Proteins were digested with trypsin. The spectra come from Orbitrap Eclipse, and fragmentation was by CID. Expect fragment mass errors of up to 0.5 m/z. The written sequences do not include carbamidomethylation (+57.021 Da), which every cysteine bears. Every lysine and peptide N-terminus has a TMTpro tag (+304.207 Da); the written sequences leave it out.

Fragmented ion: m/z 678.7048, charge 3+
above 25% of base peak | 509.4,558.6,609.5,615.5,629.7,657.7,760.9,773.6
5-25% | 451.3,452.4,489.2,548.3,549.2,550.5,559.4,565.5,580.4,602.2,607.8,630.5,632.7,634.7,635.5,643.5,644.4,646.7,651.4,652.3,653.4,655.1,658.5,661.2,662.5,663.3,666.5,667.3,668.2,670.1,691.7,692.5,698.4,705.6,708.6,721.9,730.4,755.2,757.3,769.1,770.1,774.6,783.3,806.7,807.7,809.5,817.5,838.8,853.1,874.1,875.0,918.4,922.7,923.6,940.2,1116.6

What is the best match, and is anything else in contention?
PM[Oxidation]NIQLVTSQIDAQR 85%; or P[Oxidation]MNIQLVTSQIDAQR 15%
The fragments leave the site open.

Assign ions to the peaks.
489.2,y4
602.2,y5
609.5,b8 2+
629.7,y11 2+
663.3,b3
730.4,y6
773.6,b11 2+
817.5,y7
918.4,y8
1116.6,b7

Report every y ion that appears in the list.
y4, y5, y6, y7, y8 and y11.

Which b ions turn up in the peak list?
b3, b7, b8 and b11.